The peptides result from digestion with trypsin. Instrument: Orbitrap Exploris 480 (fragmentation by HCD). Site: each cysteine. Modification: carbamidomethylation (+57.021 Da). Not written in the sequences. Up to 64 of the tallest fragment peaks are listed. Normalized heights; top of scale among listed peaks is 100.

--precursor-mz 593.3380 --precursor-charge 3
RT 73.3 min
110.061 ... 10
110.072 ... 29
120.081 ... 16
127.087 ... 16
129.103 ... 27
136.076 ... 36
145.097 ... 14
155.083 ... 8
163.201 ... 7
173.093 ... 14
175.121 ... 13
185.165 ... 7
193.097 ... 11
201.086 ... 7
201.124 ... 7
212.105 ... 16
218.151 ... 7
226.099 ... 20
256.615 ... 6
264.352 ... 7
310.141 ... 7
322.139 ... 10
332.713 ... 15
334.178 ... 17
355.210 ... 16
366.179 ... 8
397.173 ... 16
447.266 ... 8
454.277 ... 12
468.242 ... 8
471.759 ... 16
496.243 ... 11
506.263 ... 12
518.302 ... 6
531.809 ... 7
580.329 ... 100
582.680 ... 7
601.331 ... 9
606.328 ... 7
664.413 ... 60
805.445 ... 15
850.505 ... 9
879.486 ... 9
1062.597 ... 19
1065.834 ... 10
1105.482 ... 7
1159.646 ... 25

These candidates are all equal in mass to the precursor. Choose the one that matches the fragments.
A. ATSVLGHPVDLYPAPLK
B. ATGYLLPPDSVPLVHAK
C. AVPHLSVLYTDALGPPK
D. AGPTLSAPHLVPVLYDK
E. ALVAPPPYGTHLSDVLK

Answer: B
Matched b and y ions by option: 1 for A, 12 for B, 1 for C, 0 for D and 0 for E.

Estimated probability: 0.99
Labelled peaks:
imm H: 110.07
y1-H2O: 129.10
imm Y: 136.08
a2: 145.10
b2-H2O: 155.08
b2: 173.09
y2-NH3: 201.12
b3-H2O: 212.11
y2: 218.15
internal-PPD: 310.14
internal-TGY: 322.14
y6^2+: 332.71
internal-GYL: 334.18
y3: 355.21
internal-PPDS: 397.17
y4: 454.28
internal-PPDSV: 496.24
b5: 506.26
y10^2+: 531.81
y11^2+: 580.33
b6-H2O: 601.33
y6: 664.41
y8: 850.51
y10: 1062.60
y11: 1159.65